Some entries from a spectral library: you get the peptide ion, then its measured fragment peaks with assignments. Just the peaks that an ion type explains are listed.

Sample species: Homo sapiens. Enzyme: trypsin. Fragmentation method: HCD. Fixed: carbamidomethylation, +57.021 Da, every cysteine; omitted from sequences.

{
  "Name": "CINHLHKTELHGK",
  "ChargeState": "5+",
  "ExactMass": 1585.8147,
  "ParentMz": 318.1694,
  "moz": [101.107, 102.055, 110.071, 129.102, 130.086, 133.043, 147.113, 171.100, 186.123, 187.107, 195.087, 203.102, 204.134, 213.086, 223.155, 224.114, 227.642, 231.097, 246.126, 251.149, 252.108, 266.161, 283.157, 323.182, 341.192, 342.686, 365.192, 379.244, 380.192, 398.219, 400.558, 406.734, 438.574, 443.720, 454.276, 475.263, 481.239, 508.195, 522.799, 565.308, 583.319, 666.353, 684.367, 812.459],
  "int": [3, 4, 100, 49, 9, 12, 8, 12, 6, 4, 7, 8, 29, 3, 8, 3, 8, 6, 15, 18, 13, 4, 5, 4, 18, 8, 9, 3, 2, 2, 5, 5, 2, 1, 8, 4, 3, 4, 1, 1, 6, 3, 7, 1],
  "assignment": ["immonium K", "immonium E", "immonium H", "y1-H2O", "y1-NH3", "a1", "y1", "y3²⁺", "y2-H2O", "y2-NH3", "internal-HG", "internal-TE-CO", "y2", "internal-TE-H2O", "internal-HL-CO", "internal-NH-CO", "y4²⁺", "internal-TE", "a2", "internal-HL", "internal-NH", "internal-HK", "y5-H2O²⁺", "y3-H2O", "y3", "y6²⁺", "internal-INH", "internal-LHK", "internal-ELH", "y7-NH3²⁺", "y10³⁺", "y7²⁺", "y11³⁺", "b7-NH3²⁺", "y4", "y8²⁺", "internal-TELH", "b4-NH3", "y9-H2O²⁺", "y5-H2O", "y5", "y6-H2O", "y6", "y7"]
}
Confidence in the match: near certain

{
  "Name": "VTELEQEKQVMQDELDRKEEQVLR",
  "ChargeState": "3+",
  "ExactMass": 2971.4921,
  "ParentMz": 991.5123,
  "moz": [102.056, 173.129, 175.119, 183.114, 201.124, 231.097, 243.135, 258.109, 312.155, 330.167, 443.249, 515.332, 529.312, 554.282, 700.351, 707.889, 829.413, 881.783, 894.945, 895.444, 901.513, 944.480, 944.976, 985.495, 985.837, 999.999, 1008.520, 1057.615, 1072.571, 1128.552, 1137.086, 1192.592, 1201.111, 1201.610, 1257.122, 1265.642, 1322.158, 1386.687],
  "int": [6, 26, 54, 36, 27, 8, 8, 9, 54, 49, 18, 18, 66, 6, 7, 49, 10, 36, 24, 40, 5, 20, 31, 24, 100, 10, 52, 7, 67, 20, 48, 23, 39, 75, 8, 45, 19, 10],
  "assignment": ["immonium E", "a2", "y1", "b2-H2O", "b2", "internal-TE", "internal-EL", "internal-EQ", "b3-H2O", "b3", "b4", "y4", "y8²⁺", "b5-H2O", "b6", "y11²⁺", "y13²⁺", "y21³⁺", "y14²⁺", "y14²⁺ isotope", "y7", "y15²⁺", "y15²⁺ isotope", "precursor-H2O³⁺", "precursor-NH3³⁺", "y16-NH3²⁺", "y16²⁺", "y8", "y17²⁺", "y18-NH3²⁺", "y18²⁺", "y19-NH3²⁺", "y19²⁺", "y19²⁺ isotope", "y20-NH3²⁺", "y20²⁺", "y21²⁺", "y22²⁺"]
}
Confidence in the match: near certain